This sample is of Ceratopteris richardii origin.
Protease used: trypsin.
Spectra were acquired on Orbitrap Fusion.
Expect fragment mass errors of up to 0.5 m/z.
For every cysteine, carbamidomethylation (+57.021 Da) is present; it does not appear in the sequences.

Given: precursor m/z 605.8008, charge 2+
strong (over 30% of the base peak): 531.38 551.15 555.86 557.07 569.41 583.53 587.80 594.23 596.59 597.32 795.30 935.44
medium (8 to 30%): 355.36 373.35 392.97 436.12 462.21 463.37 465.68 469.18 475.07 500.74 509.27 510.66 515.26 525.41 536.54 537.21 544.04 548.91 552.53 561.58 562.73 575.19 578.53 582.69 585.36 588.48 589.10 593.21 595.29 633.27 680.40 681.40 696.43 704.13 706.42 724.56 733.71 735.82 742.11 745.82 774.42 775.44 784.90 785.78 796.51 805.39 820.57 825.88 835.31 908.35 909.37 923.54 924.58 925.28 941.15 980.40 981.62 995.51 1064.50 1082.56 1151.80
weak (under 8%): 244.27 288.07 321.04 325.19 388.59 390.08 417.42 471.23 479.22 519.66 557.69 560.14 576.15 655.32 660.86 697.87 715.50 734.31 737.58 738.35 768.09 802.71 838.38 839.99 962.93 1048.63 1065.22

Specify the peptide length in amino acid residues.
Its length is 11 residues.

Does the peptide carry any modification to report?
No reportable modification.

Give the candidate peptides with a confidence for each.
SSIKDYGSPEK
Posterior probability: 0.98

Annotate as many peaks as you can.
[(288.07, "b3"), (373.35, "y3"), (462.21, "y8(2+)"), (531.38, "b5"), (596.59, "precursor-18(2+)"), (680.40, "y6"), (681.40, "y6 isotope"), (734.31, "b7-17"), (795.30, "y7"), (838.38, "b8"), (923.54, "y8"), (935.44, "b9"), (1064.50, "b10")]

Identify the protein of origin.
23 kDa subunit of oxygen evolving system of photosystem II (KP509_27G052700, A0A8T2RIV1), residues 213 to 223 (not unique: other genes encoding it, 1).

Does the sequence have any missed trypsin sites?
Yes, 1: after K4.

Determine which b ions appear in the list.
b3, b5, b8, b9 and b10.

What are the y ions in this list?
y3, y6, y7 and y8.